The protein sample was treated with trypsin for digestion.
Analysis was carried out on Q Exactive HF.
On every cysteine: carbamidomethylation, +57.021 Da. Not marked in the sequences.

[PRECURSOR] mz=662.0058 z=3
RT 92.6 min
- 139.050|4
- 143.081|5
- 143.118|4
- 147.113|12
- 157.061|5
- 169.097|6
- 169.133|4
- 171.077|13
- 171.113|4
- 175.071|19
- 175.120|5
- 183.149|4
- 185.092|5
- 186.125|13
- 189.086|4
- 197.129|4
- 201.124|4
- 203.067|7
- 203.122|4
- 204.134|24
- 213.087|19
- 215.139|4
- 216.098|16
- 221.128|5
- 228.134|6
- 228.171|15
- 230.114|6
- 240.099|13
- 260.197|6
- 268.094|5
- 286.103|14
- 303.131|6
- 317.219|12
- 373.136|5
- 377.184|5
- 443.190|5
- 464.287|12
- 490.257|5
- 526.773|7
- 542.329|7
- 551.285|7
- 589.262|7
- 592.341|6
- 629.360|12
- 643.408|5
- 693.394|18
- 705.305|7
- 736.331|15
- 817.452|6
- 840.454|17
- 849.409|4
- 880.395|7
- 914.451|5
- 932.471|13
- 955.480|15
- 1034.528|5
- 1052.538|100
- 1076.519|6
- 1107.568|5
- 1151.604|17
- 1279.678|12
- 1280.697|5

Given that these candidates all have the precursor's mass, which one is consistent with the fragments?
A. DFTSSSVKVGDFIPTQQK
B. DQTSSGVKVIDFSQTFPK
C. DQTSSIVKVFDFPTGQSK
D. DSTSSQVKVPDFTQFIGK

DSTSSQVKVPDFTQFIGK, labeled D. How many b and y ions does each candidate match? 1 for A, 1 for B, 1 for C and 14 for D.

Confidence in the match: 0.99
Fragment assignments: 147.113 y1; 204.134 y2; 317.219 y3; 464.287 y4; 592.341 y5; 693.394 y6; 840.454 y7; 955.480 y8; 1052.538 y9; 526.773 y9^2; 1151.604 y10; 203.067 b2; 705.305 b7; 932.471 b9; 186.125 y2-H2O; 1034.528 y9-H2O; 286.103 b3-H2O; 373.136 b4-H2O; 914.451 b9-H2O; 175.071 a2; 143.118 internal IG-CO; 169.133 internal VP-CO; 171.077 internal ST-H2O; 171.113 internal IG; 185.092 internal PD-CO; 189.086 internal ST; 197.129 internal VP; 213.087 internal PD; 216.098 internal SQ; 228.134 internal QV; 228.171 internal VK; 230.114 internal TQ; 303.131 internal SSQ; 377.184 internal FTQ; 589.262 internal PDFTQ; 736.331 internal PDFTQF